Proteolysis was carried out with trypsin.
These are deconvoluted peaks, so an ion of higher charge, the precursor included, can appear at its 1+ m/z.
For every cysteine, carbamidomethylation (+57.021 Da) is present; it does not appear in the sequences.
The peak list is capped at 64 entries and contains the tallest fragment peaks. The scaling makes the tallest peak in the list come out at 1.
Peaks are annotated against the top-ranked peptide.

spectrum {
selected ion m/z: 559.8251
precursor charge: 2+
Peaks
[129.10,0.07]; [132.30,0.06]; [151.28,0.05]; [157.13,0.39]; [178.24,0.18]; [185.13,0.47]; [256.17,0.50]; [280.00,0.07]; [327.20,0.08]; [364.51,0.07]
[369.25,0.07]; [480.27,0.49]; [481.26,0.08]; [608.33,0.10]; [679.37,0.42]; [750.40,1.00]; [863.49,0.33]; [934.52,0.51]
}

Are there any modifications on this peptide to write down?
No reportable modification.

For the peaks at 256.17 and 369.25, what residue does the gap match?
The gap amounts to 113.08; the matching residue is leucine or isoleucine (L/I) at residue mass 113.08.

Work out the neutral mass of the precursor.
Subtract 1.00728 from the m/z and multiply the result by 2: 1117.636 Da.

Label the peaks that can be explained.
480.27 → y4
608.33 → y5 +Q
679.37 → y6 +A
750.40 → y7 +A
863.49 → y8 +L
934.52 → y9 +A
185.13 → b2 +AL
256.17 → b3 +A
369.25 → b4 +L
157.13 → a2
327.20 → internal ALAA

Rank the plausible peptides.
1) ALALAAQPHAR, probability 0.99